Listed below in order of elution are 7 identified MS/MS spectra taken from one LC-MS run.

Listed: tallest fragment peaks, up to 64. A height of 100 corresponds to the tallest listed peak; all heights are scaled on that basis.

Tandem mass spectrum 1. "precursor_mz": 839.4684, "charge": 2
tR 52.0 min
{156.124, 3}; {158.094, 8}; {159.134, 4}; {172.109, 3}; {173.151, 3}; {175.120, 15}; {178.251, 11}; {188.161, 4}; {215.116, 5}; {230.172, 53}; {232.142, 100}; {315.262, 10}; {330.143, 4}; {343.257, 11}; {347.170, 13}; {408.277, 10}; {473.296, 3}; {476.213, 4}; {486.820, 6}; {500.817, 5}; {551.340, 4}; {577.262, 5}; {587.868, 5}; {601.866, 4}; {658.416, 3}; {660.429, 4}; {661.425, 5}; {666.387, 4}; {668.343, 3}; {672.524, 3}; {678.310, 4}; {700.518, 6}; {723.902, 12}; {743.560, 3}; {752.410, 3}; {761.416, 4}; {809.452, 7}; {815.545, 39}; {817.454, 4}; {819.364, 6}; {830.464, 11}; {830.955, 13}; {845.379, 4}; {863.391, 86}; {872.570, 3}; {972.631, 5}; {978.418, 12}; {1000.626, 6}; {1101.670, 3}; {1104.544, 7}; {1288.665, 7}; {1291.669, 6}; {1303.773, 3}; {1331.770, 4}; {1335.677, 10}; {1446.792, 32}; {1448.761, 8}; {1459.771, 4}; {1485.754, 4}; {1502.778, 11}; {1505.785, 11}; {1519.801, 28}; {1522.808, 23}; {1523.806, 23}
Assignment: (+229.16)-IK(+229.16)DGQTTEDGR 99%
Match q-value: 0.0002
Marked peaks:
{156.124, 3} <?>; {158.094, 8} <y_1-NH3>; {159.134, 4} <?>; {172.109, 3} <?>; {173.151, 3} <?>; {175.120, 15} <y_1>; {178.251, 11} <?>; {188.161, 4} <?>; {215.116, 5} <y_2-NH3>; {230.172, 53} <tag ion>; {232.142, 100} <y_2>; {315.262, 10} <a_1>; {330.143, 4} <y_3-NH3>; {343.257, 11} <b_1>; {347.170, 13} <y_3>; {408.277, 10} <?>; {473.296, 3} <internal K(+229.16)D>; {476.213, 4} <y_4>; {486.820, 6} <?>; {500.817, 5} <b_5(2+)>; {551.340, 4} <b_6(2+)>; {577.262, 5} <y_5>; {587.868, 5} <?>; {601.866, 4} <b_7(2+)>; {658.416, 3} <?>; {660.429, 4} <?>; {661.425, 5} <?>; {666.387, 4} <b_8(2+)>; {668.343, 3} <y_10(2+)>; {672.524, 3} <a_2>; {678.310, 4} <y_6>; {700.518, 6} <b_2>; {723.902, 12} <b_9(2+)>; {743.560, 3} <?>; {752.410, 3} <b_10(2+)>; {761.416, 4} <?>; {809.452, 7} <?>; {815.545, 39} <b_3>; {817.454, 4} <?>; {819.364, 6} <?>; {830.464, 11} <precursor-H2O(2+)>; {830.955, 13} <precursor-NH3(2+)>; {845.379, 4} <y_8-H2O>; {863.391, 86} <y_8>; {872.570, 3} <b_4>; {972.631, 5} <a_5>; {978.418, 12} <y_9>; {1000.626, 6} <b_5>; {1101.670, 3} <b_6>; {1104.544, 7} <?>; {1288.665, 7} <?>; {1291.669, 6} <?>; {1303.773, 3} <a_8>; {1331.770, 4} <b_8>; {1335.677, 10} <y_10>; {1446.792, 32} <b_9>; {1448.761, 8} <?>; {1459.771, 4} <?>; {1485.754, 4} <?>; {1502.778, 11} <?>; {1505.785, 11} <?>; {1519.801, 28} <?>; {1522.808, 23} <?>; {1523.806, 23} <?>

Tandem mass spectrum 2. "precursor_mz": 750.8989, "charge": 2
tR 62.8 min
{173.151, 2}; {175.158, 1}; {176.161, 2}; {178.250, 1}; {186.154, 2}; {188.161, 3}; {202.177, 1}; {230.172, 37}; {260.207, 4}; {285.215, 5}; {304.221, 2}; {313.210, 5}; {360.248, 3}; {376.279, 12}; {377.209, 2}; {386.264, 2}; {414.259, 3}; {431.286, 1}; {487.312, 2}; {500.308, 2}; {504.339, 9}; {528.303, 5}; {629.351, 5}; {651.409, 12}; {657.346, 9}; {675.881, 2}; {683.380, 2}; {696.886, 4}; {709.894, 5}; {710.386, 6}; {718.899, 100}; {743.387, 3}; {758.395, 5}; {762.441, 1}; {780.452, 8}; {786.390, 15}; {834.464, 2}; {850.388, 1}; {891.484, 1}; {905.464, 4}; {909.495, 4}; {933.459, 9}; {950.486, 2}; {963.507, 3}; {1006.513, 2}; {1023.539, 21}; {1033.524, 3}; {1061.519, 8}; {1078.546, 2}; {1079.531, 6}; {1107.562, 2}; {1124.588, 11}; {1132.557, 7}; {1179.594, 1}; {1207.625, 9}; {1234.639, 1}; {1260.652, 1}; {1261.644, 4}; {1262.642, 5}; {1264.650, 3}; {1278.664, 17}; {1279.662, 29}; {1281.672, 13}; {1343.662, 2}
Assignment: (+229.16)-M(+15.99)TNEEFQK(+229.16) 99%
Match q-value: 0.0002
Marked peaks:
{173.151, 2} <?>; {175.158, 1} <?>; {176.161, 2} <?>; {178.250, 1} <?>; {186.154, 2} <?>; {188.161, 3} <?>; {202.177, 1} <?>; {230.172, 37} <tag ion>; {260.207, 4} <?>; {285.215, 5} <?>; {304.221, 2} <?>; {313.210, 5} <?>; {360.248, 3} <?>; {376.279, 12} <y_1>; {377.209, 2} <b_1>; {386.264, 2} <?>; {414.259, 3} <b_2-CH4SO>; {431.286, 1} <?>; {487.312, 2} <y_2-NH3>; {500.308, 2} <?>; {504.339, 9} <y_2>; {528.303, 5} <b_3-CH4SO>; {629.351, 5} <?>; {651.409, 12} <y_3>; {657.346, 9} <b_4-CH4SO>; {675.881, 2} <?>; {683.380, 2} <?>; {696.886, 4} <?>; {709.894, 5} <?>; {710.386, 6} <?>; {718.899, 100} <precursor-CH4SO(2+)>; {743.387, 3} <?>; {758.395, 5} <?>; {762.441, 1} <y_4-H2O>; {780.452, 8} <y_4>; {786.390, 15} <b_5-CH4SO>; {834.464, 2} <?>; {850.388, 1} <b_5>; {891.484, 1} <y_5-H2O>; {905.464, 4} <?>; {909.495, 4} <y_5>; {933.459, 9} <b_6-CH4SO>; {950.486, 2} <?>; {963.507, 3} <?>; {1006.513, 2} <y_6-NH3>; {1023.539, 21} <y_6>; {1033.524, 3} <?>; {1061.519, 8} <b_7-CH4SO>; {1078.546, 2} <?>; {1079.531, 6} <?>; {1107.562, 2} <y_7-NH3>; {1124.588, 11} <y_7>; {1132.557, 7} <?>; {1179.594, 1} <?>; {1207.625, 9} <?>; {1234.639, 1} <?>; {1260.652, 1} <?>; {1261.644, 4} <?>; {1262.642, 5} <?>; {1264.650, 3} <?>; {1278.664, 17} <?>; {1279.662, 29} <?>; {1281.672, 13} <?>; {1343.662, 2} <?>

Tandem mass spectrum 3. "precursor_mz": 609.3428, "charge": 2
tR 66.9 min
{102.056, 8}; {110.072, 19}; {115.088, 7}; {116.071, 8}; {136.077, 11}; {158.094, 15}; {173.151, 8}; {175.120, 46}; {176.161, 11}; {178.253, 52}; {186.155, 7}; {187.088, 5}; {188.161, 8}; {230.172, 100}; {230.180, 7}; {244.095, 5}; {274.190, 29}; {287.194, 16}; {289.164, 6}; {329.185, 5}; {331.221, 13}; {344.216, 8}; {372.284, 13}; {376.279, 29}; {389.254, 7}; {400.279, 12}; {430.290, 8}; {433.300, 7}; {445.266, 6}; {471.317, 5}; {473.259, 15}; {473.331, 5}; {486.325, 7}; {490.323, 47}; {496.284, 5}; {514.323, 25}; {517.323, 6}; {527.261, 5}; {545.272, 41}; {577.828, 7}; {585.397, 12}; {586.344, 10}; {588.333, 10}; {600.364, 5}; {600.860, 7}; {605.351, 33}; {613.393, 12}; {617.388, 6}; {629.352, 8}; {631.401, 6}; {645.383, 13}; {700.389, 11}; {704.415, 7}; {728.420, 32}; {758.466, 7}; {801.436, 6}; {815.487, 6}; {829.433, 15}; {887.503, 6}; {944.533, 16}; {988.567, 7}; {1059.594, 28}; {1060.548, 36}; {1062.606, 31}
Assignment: (+229.16)-NEINELTR 90%
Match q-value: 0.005
Marked peaks:
{102.056, 8} <imm E>; {110.072, 19} <?>; {115.088, 7} <?>; {116.071, 8} <?>; {136.077, 11} <?>; {158.094, 15} <y_1-NH3>; {173.151, 8} <?>; {175.120, 46} <y_1>; {176.161, 11} <?>; {178.253, 52} <?>; {186.155, 7} <?>; {187.088, 5} <?>; {188.161, 8} <?>; {230.172, 100} <tag ion>; {230.180, 7} <?>; {244.095, 5} <?>; {274.190, 29} <?>; {287.194, 16} <?>; {289.164, 6} <?>; {329.185, 5} <?>; {331.221, 13} <?>; {344.216, 8} <b_1>; {372.284, 13} <?>; {376.279, 29} <?>; {389.254, 7} <y_3>; {400.279, 12} <?>; {430.290, 8} <?>; {433.300, 7} <?>; {445.266, 6} <a_2>; {471.317, 5} <?>; {473.259, 15} <b_2>; {473.331, 5} <?>; {486.325, 7} <?>; {490.323, 47} <?>; {496.284, 5} <?>; {514.323, 25} <?>; {517.323, 6} <?>; {527.261, 5} <?>; {545.272, 41} <?>; {577.828, 7} <?>; {585.397, 12} <?>; {586.344, 10} <b_3>; {588.333, 10} <?>; {600.364, 5} <?>; {600.860, 7} <?>; {605.351, 33} <?>; {613.393, 12} <?>; {617.388, 6} <?>; {629.352, 8} <?>; {631.401, 6} <?>; {645.383, 13} <?>; {700.389, 11} <b_4>; {704.415, 7} <?>; {728.420, 32} <?>; {758.466, 7} <?>; {801.436, 6} <a_5>; {815.487, 6} <?>; {829.433, 15} <b_5>; {887.503, 6} <?>; {944.533, 16} <?>; {988.567, 7} <?>; {1059.594, 28} <?>; {1060.548, 36} <?>; {1062.606, 31} <?>

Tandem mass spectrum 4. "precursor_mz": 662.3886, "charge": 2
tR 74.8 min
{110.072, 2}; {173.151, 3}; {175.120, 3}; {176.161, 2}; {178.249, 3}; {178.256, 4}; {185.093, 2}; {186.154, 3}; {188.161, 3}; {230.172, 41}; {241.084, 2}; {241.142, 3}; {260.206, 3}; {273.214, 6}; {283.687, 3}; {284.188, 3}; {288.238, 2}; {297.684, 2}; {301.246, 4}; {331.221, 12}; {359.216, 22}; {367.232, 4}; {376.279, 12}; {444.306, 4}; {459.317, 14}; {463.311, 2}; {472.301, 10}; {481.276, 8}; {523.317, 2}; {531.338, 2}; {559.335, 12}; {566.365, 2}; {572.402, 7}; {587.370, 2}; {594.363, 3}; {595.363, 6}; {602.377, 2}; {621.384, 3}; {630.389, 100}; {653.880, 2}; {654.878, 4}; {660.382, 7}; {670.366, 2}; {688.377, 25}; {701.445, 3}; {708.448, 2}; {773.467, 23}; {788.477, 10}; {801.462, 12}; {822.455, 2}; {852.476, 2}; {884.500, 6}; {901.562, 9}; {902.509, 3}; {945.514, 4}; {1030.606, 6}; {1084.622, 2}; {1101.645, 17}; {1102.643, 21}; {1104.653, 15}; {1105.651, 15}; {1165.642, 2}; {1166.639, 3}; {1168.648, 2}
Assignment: (+229.16)-ELSEIM(+15.99)K(+229.16) 99%
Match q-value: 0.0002
Marked peaks:
{110.072, 2} <?>; {173.151, 3} <?>; {175.120, 3} <?>; {176.161, 2} <?>; {178.249, 3} <?>; {178.256, 4} <?>; {185.093, 2} <?>; {186.154, 3} <?>; {188.161, 3} <?>; {230.172, 41} <tag ion>; {241.084, 2} <?>; {241.142, 3} <?>; {260.206, 3} <?>; {273.214, 6} <?>; {283.687, 3} <?>; {284.188, 3} <?>; {288.238, 2} <?>; {297.684, 2} <?>; {301.246, 4} <?>; {331.221, 12} <a_1>; {359.216, 22} <b_1>; {367.232, 4} <?>; {376.279, 12} <y_1>; {444.306, 4} <a_2>; {459.317, 14} <y_2-CH4SO>; {463.311, 2} <?>; {472.301, 10} <b_2>; {481.276, 8} <?>; {523.317, 2} <y_2>; {531.338, 2} <a_3>; {559.335, 12} <b_3>; {566.365, 2} <?>; {572.402, 7} <y_3-CH4SO>; {587.370, 2} <?>; {594.363, 3} <?>; {595.363, 6} <?>; {602.377, 2} <?>; {621.384, 3} <?>; {630.389, 100} <precursor-CH4SO(2+)>; {653.880, 2} <precursor-NH3(2+)>; {654.878, 4} <?>; {660.382, 7} <a_4>; {670.366, 2} <b_4-H2O>; {688.377, 25} <b_4>; {701.445, 3} <y_4-CH4SO>; {708.448, 2} <?>; {773.467, 23} <a_5>; {788.477, 10} <y_5-CH4SO>; {801.462, 12} <b_5>; {822.455, 2} <?>; {852.476, 2} <y_5>; {884.500, 6} <b_6-CH4SO>; {901.562, 9} <y_6-CH4SO>; {902.509, 3} <?>; {945.514, 4} <?>; {1030.606, 6} <?>; {1084.622, 2} <?>; {1101.645, 17} <?>; {1102.643, 21} <?>; {1104.653, 15} <?>; {1105.651, 15} <?>; {1165.642, 2} <?>; {1166.639, 3} <?>; {1168.648, 2} <?>

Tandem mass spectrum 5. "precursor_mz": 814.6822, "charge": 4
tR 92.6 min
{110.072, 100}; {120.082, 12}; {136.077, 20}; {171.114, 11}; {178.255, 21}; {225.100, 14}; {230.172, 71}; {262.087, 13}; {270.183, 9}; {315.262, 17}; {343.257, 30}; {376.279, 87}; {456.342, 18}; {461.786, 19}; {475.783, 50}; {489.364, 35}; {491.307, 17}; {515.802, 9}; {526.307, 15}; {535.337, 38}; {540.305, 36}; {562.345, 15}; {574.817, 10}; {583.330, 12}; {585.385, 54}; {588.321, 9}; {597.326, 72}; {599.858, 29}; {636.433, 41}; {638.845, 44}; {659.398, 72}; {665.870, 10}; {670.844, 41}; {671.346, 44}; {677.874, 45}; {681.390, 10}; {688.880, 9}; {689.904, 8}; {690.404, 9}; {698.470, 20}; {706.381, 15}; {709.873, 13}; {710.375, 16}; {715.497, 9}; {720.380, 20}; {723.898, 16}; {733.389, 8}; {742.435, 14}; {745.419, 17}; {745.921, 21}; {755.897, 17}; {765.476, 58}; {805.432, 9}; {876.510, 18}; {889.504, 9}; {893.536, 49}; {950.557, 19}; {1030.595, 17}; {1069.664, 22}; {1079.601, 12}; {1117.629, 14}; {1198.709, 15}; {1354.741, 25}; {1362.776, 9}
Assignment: (+229.16)-ILEIDHENM(+15.99)VAVVEPGM(+15.99)SHQEFLK(+229.16) 99%
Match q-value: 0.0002
Marked peaks:
{110.072, 100} <imm H>; {120.082, 12} <imm F>; {136.077, 20} <?>; {171.114, 11} <internal VA>; {178.255, 21} <?>; {225.100, 14} <internal SH>; {230.172, 71} <tag ion>; {262.087, 13} <internal NM(+15.99)>; {270.183, 9} <internal VAV>; {315.262, 17} <a_1>; {343.257, 30} <b_1>; {376.279, 87} <y_1>; {456.342, 18} <b_2>; {461.786, 19} <?>; {475.783, 50} <b_6(2+)>; {489.364, 35} <y_2>; {491.307, 17} <?>; {515.802, 9} <y_6(2+)>; {526.307, 15} <?>; {535.337, 38} <?>; {540.305, 36} <b_7(2+)>; {562.345, 15} <?>; {574.817, 10} <?>; {583.330, 12} <?>; {585.385, 54} <b_3>; {588.321, 9} <b_8-H2O(2+)>; {597.326, 72} <b_8(2+)>; {599.858, 29} <?>; {636.433, 41} <y_3>; {638.845, 44} <?>; {659.398, 72} <?>; {665.870, 10} <?>; {670.844, 41} <b_9(2+)>; {671.346, 44} <b_9(2+) 13C>; {677.874, 45} <y_10-CH4SO(2+)>; {681.390, 10} <?>; {688.880, 9} <?>; {689.904, 8} <?>; {690.404, 9} <?>; {698.470, 20} <b_4>; {706.381, 15} <?>; {709.873, 13} <y_10(2+)>; {710.375, 16} <y_10(2+) 13C>; {715.497, 9} <?>; {720.380, 20} <b_10(2+)>; {723.898, 16} <?>; {733.389, 8} <?>; {742.435, 14} <?>; {745.419, 17} <?>; {745.921, 21} <?>; {755.897, 17} <b_11(2+)>; {765.476, 58} <y_4>; {805.432, 9} <b_12(2+)>; {876.510, 18} <y_5-NH3>; {889.504, 9} <?>; {893.536, 49} <y_5>; {950.557, 19} <b_6>; {1030.595, 17} <y_6>; {1069.664, 22} <?>; {1079.601, 12} <b_7>; {1117.629, 14} <y_7>; {1198.709, 15} <?>; {1354.741, 25} <y_10-CH4SO>; {1362.776, 9} <?>

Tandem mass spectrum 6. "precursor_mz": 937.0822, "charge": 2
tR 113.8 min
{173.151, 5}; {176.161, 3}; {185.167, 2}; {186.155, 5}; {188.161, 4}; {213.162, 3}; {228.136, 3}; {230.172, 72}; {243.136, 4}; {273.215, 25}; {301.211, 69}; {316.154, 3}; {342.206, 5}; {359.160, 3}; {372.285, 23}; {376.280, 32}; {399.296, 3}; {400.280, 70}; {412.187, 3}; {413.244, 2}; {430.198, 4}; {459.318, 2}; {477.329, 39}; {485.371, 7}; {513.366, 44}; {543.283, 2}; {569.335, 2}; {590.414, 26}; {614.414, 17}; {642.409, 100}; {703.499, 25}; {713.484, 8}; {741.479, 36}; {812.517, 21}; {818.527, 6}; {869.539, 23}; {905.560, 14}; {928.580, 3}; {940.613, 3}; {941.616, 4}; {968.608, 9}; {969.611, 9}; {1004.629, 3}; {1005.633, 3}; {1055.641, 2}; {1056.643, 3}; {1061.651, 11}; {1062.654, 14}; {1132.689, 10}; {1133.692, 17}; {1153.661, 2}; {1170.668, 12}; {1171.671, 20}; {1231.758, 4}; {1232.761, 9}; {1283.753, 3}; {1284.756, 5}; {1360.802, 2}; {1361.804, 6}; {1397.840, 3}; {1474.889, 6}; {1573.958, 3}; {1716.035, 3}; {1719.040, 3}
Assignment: (+229.16)-AVLEVAGVSDILTK(+229.16) 99%
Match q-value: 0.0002
Marked peaks:
{173.151, 5} <?>; {176.161, 3} <?>; {185.167, 2} <internal VL-CO>; {186.155, 5} <?>; {188.161, 4} <?>; {213.162, 3} <internal VL>; {228.136, 3} <internal VAG>; {230.172, 72} <tag ion>; {243.136, 4} <internal LE>; {273.215, 25} <a_1>; {301.211, 69} <b_1>; {316.154, 3} <internal SDI>; {342.206, 5} <internal VLE>; {359.160, 3} <internal GVSD>; {372.285, 23} <a_2>; {376.280, 32} <y_1>; {399.296, 3} <?>; {400.280, 70} <b_2>; {412.187, 3} <?>; {413.244, 2} <internal LEVA>; {430.198, 4} <?>; {459.318, 2} <y_2-H2O>; {477.329, 39} <y_2>; {485.371, 7} <a_3>; {513.366, 44} <b_3>; {543.283, 2} <?>; {569.335, 2} <?>; {590.414, 26} <y_3>; {614.414, 17} <a_4>; {642.409, 100} <b_4>; {703.499, 25} <y_4>; {713.484, 8} <a_5>; {741.479, 36} <b_5>; {812.517, 21} <b_6>; {818.527, 6} <y_5>; {869.539, 23} <b_7>; {905.560, 14} <y_6>; {928.580, 3} <?>; {940.613, 3} <a_8>; {941.616, 4} <a_8 13C>; {968.608, 9} <b_8>; {969.611, 9} <b_8 13C>; {1004.629, 3} <y_7>; {1005.633, 3} <y_7 13C>; {1055.641, 2} <b_9>; {1056.643, 3} <b_9 13C>; {1061.651, 11} <y_8>; {1062.654, 14} <y_8 13C>; {1132.689, 10} <y_9>; {1133.692, 17} <?>; {1153.661, 2} <?>; {1170.668, 12} <b_10>; {1171.671, 20} <?>; {1231.758, 4} <y_10>; {1232.761, 9} <?>; {1283.753, 3} <b_11>; {1284.756, 5} <?>; {1360.802, 2} <y_11>; {1361.804, 6} <?>; {1397.840, 3} <?>; {1474.889, 6} <?>; {1573.958, 3} <?>; {1716.035, 3} <?>; {1719.040, 3} <?>

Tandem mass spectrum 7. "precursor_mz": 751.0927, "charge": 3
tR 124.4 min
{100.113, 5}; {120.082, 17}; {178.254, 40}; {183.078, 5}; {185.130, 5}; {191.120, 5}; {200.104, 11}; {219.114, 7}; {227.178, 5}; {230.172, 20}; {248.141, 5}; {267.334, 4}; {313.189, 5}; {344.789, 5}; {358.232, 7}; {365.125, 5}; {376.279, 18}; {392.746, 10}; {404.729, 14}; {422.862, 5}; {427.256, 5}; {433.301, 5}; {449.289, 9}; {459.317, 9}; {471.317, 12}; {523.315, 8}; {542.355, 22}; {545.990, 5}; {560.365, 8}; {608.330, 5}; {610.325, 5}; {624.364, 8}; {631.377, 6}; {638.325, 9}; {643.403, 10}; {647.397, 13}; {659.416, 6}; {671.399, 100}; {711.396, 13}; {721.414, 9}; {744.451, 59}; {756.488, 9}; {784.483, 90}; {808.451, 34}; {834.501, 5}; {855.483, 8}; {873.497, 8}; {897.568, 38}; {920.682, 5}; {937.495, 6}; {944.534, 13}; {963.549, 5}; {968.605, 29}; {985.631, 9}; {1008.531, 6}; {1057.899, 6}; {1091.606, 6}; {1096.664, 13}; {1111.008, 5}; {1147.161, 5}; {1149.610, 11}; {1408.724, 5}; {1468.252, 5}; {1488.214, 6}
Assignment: (+229.16)-AGLAELLAQFAEPSTM(+15.99)K(+229.16) 99%
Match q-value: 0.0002
Marked peaks:
{100.113, 5} <?>; {120.082, 17} <imm F>; {178.254, 40} <?>; {183.078, 5} <?>; {185.130, 5} <internal LA>; {191.120, 5} <internal FA-CO>; {200.104, 11} <internal AQ>; {219.114, 7} <internal FA>; {227.178, 5} <internal LL>; {230.172, 20} <tag ion>; {248.141, 5} <?>; {267.334, 4} <?>; {313.189, 5} <internal LAQ>; {344.789, 5} <?>; {358.232, 7} <b_2>; {365.125, 5} <?>; {376.279, 18} <y_1>; {392.746, 10} <?>; {404.729, 14} <y_5(2+)>; {422.862, 5} <?>; {427.256, 5} <internal LAEL>; {433.301, 5} <?>; {449.289, 9} <?>; {459.317, 9} <y_2-CH4SO>; {471.317, 12} <b_3>; {523.315, 8} <y_2>; {542.355, 22} <b_4>; {545.990, 5} <?>; {560.365, 8} <y_3-CH4SO>; {608.330, 5} <?>; {610.325, 5} <?>; {624.364, 8} <y_3>; {631.377, 6} <?>; {638.325, 9} <?>; {643.403, 10} <a_5>; {647.397, 13} <y_4-CH4SO>; {659.416, 6} <?>; {671.399, 100} <b_5>; {711.396, 13} <y_4>; {721.414, 9} <?>; {744.451, 59} <y_5-CH4SO>; {756.488, 9} <a_6>; {784.483, 90} <b_6>; {808.451, 34} <y_5>; {834.501, 5} <?>; {855.483, 8} <?>; {873.497, 8} <y_6-CH4SO>; {897.568, 38} <b_7>; {920.682, 5} <?>; {937.495, 6} <y_6>; {944.534, 13} <y_7-CH4SO>; {963.549, 5} <?>; {968.605, 29} <b_8>; {985.631, 9} <?>; {1008.531, 6} <y_7>; {1057.899, 6} <?>; {1091.606, 6} <y_8-CH4SO>; {1096.664, 13} <b_9>; {1111.008, 5} <?>; {1147.161, 5} <?>; {1149.610, 11} <?>; {1408.724, 5} <?>; {1468.252, 5} <?>; {1488.214, 6} <?>

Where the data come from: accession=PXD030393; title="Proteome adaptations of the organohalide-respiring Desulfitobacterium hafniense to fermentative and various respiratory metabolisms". The sample derives from Desulfitobacterium hafniense DCB-2. Desulfitobacterium hafniense strain DCB-2 was grown in six conditions (pyruvate fermentation and five respiratory combinations of electron donors: pyruvate, lactate, H2; and acceptors: fumarate, the organohalide 3-chloro-4-hydroxyphenylacetate) to identify proteins linked to each energy metabolism. Triplicate cultures (18 samples) were split over two TMT10plex sets with a pooled bridge channel, each set fractionated into 12 OFF-Gel fractions. Sample details: strain: DCB-2; material: cells; extract: OFF-Gel peptide fraction; fraction: 02. The proteins were cleaved with trypsin. Run on Orbitrap Fusion Lumos, fragmented with HCD.